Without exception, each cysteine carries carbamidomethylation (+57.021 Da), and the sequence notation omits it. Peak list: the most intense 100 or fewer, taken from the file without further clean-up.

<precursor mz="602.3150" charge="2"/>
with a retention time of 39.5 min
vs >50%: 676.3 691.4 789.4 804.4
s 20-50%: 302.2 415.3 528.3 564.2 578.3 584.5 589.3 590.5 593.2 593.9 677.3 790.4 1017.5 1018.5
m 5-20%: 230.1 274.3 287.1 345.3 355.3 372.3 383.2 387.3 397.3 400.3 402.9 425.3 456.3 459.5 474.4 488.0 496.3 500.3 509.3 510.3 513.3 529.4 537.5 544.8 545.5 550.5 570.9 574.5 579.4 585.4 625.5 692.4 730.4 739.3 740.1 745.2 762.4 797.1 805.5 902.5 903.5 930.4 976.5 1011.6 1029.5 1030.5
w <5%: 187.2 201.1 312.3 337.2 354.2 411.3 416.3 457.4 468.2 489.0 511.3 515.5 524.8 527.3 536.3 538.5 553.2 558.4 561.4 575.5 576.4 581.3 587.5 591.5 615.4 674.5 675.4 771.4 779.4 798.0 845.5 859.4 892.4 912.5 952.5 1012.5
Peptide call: SVDILSDEAVR [99%]
Modifications: none
Elemental formula: C50H86N14O20
Theoretical neutral mass: 1202.6143 Da
Matched intensity: 51%
Source protein: Thioredoxin domain-containing protein (CHLRE_04g232602v5, A0A2K3DV02)
Precursor neutral mass: 1202.615 Da
Stretches of unproven order: S1-V2
Assignments: [(676.3, "y6"), (789.4, "y7"), (593.2, "precursor-H2O++"), (1017.5, "y9"), (528.3, "b5"), (415.3, "b4"), (589.3, "y5"), (790.4, "y7 isotope"), (677.3, "y6 isotope"), (302.2, "b3"), (1018.5, "y9 isotope"), (510.3, "b5-H2O"), (387.3, "a4"), (1029.5, "b10"), (902.5, "y8"), (529.4, "b5 isotope"), (500.3, "a5 or y9-H2O++"), (509.3, "y9++"), (1030.5, "b10 isotope"), (930.4, "b9"), (730.4, "b7"), (474.4, "y4"), (397.3, "b4-H2O"), (1011.6, "b10-H2O"), (903.5, "y8 isotope"), (456.3, "y4-H2O"), (345.3, "y3"), (187.2, "b2"), (511.3, "b5-H2O isotope"), (615.4, "b6"), (859.4, "b8"), (1012.5, "b10-H2O isotope"), (416.3, "b4 isotope"), (912.5, "b9-H2O"), (771.4, "y7-H2O")]

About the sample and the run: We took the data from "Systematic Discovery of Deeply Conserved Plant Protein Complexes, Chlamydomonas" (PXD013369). Species sampled: Chlamydomonas reinhardtii. The sample: run type: fraction series; material: whole cells; fraction: 50. Digestion was done with trypsin. Tandem mass spectra were obtained by CID. Fragments were measured at unit resolution, so match them within 0.5 m/z.